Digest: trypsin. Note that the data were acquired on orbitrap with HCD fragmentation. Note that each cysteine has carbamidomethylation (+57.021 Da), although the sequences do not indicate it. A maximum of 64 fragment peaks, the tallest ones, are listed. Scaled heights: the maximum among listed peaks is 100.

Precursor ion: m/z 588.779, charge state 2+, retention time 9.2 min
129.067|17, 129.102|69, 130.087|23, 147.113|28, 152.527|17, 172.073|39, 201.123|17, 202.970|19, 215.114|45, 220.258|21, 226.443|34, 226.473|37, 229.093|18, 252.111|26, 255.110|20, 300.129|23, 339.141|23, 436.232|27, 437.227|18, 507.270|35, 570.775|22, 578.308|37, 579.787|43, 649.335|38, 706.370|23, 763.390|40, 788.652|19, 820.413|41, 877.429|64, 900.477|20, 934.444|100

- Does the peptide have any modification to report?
  No, none.

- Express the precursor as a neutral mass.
  The calculation (m/z − 1.00728) × 2 returns 1175.543 Da.

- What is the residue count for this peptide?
  Peptide length = 16 residues.

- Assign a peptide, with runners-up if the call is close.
    GGGAGGGGGAAAGGFR [0.99]

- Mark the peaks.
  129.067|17 [internal GA], 129.102|69 [unknown], 130.087|23 [unknown], 147.113|28 [unknown], 152.527|17 [unknown], 172.073|39 [b3], 201.123|17 [unknown], 202.970|19 [unknown], 215.114|45 [unknown], 220.258|21 [unknown], 226.443|34 [unknown], 226.473|37 [unknown], 229.093|18 [internal GGGG], 252.111|26 [unknown], 255.110|20 [unknown], 300.129|23 [b5], 339.141|23 [b6-H2O], 436.232|27 [y4], 437.227|18 [unknown], 507.270|35 [y5], 570.775|22 [unknown], 578.308|37 [y6], 579.787|43 [unknown], 649.335|38 [y7], 706.370|23 [y8], 763.390|40 [y9], 788.652|19 [unknown], 820.413|41 [y10], 877.429|64 [y11], 900.477|20 [unknown], 934.444|100 [y12]